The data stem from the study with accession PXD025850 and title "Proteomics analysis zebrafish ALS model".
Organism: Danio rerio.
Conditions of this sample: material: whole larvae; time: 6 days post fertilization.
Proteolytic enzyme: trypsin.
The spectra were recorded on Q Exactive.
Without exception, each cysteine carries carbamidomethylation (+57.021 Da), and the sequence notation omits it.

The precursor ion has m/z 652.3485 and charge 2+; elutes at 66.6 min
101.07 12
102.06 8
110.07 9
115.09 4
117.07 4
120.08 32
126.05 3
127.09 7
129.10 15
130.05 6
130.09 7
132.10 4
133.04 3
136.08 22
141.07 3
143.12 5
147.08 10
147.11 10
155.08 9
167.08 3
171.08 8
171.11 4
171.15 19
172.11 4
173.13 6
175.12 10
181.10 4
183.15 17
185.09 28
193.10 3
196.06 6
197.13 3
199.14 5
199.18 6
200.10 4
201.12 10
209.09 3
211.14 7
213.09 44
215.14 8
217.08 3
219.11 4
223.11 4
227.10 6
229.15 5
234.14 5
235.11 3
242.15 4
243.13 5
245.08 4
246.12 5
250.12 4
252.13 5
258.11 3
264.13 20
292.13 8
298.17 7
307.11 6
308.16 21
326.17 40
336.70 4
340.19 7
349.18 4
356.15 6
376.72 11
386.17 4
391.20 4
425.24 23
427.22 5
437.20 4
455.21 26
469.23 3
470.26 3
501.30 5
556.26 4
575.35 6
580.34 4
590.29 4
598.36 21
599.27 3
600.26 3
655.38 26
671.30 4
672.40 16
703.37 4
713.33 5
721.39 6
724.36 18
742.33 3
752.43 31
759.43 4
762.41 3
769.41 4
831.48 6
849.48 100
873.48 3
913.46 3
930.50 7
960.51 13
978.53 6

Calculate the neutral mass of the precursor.
Take the m/z, subtract 1.00728, multiply what remains by 2, and you get 1302.682 Da.

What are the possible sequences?
#1 DPIEPPGPPGSLK 99%

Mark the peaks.
849.48: y9, 213.09: b2, 326.17: b3, 752.43: y8, 185.09: a2, 455.21: b4, 655.38: y7, 425.24: y9++, 308.16: b3-H2O, 598.36: y6, 183.15: int(PI-CO), 129.10: y1-H2O, 960.51: y10-H2O, 376.72: y8++, 147.11: y1, 201.12: int(SL), 155.08: int(PG), 102.06: Imm-E, 215.14: int(IE-CO), 130.09: y1-NH3, 211.14: int(PI), 340.19: int(PIE), 298.17: a3, 127.09: int(PG-CO), 173.13: int(SL-CO), 831.48: y9-H2O, 978.53: y10, 227.10: int(EP), 243.13: int(IE), 501.30: y5, 427.22: a4, 252.13: int(PPG), 580.34: y6-H2O, 437.20: b4-H2O, 209.09: int(EP-H2O)

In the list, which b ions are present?
b2, b3 and b4.

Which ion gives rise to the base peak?
Peak at m/z 849.48, assigned y9: the last 9 residues (PPGPPGSLK), charge 1+.

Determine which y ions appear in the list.
y1, y5, y6, y7, y8, y9 and y10.